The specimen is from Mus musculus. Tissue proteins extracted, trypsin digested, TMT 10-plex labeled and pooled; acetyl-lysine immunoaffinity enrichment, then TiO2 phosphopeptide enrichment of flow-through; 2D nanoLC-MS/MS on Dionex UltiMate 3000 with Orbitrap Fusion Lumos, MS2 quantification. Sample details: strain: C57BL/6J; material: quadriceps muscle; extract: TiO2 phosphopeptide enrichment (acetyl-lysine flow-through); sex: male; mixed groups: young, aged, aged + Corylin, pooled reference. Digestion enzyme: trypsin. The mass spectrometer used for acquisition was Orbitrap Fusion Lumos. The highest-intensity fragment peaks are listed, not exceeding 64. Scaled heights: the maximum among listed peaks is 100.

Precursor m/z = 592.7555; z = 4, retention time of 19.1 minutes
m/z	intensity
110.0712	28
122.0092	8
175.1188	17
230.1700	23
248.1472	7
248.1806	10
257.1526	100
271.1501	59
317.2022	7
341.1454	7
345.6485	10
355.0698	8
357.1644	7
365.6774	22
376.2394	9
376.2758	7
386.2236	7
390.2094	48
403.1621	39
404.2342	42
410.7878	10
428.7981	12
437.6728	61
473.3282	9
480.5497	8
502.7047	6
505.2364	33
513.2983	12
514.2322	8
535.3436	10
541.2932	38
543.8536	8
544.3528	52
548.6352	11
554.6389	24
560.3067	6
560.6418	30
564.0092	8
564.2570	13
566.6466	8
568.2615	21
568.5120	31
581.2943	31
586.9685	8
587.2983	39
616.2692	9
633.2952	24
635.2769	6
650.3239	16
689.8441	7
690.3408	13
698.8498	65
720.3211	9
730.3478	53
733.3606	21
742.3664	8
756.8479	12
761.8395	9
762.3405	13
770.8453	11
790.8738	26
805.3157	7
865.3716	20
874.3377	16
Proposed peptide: [+229.1629]-SSHC[+45.9877]DS[+79.9663]PPRSQTPQDTNR
Assignment confidence: very strong
Modifications: a TMT 6/10/11-plex tag on the N-terminus, methylthio (MMTS) blocking on C4 and phosphorylation on S6; Formula: C87[13C]4H148N30[15N]O37PS2; Precursor mass error: -0.3 ppm; Bonds covered: 12 of 17; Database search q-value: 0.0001; From protein: BCL2/adenovirus E1B 19 kDa protein-interacting protein 3 (Bnip3, O55003); Taxon: Mus musculus; Measured neutral mass: 2366.993 Da; Order not fixed by the main ion series: P8-T12, T16-N17
Peak assignments: 175.1188 -> y1, 390.2094 -> y3, 505.2364 -> y4, 633.2952 -> y5, 730.3478 -> y6, 365.6774 -> y6^2+, 650.3239 -> y11^2+, 698.8498 -> y12^2+, 317.2022 -> b1, 404.2342 -> b2, 541.2932 -> b3, 271.1501 -> b3^2+, 345.6485 -> b4^2+, 805.3157 -> b5, 403.1621 -> b5^2+, 616.2692 -> y5-NH3, 357.1644 -> y6-NH3^2+, 689.8441 -> y12-H2O^2+, 690.3408 -> y12-NH3^2+, 733.3606 -> y13-H3PO4^2+, 790.8738 -> y14-H3PO4^2+, 865.3716 -> y15-H3PO4^2+, 386.2236 -> b2-H2O, 874.3377 -> b6-H3PO4, 437.6728 -> b6-H3PO4^2+, 720.3211 -> b11-H3PO4^2+, 770.8453 -> b12-H3PO4^2+, 376.2394 -> a2, 513.2983 -> a3, 568.2615 -> prec-H3PO4^4+, 341.1454 -> internal PQD, 110.0712 -> immonium H, 230.1700 -> tag ion, 568.5120 -> prec-H3PO4^4+ iso1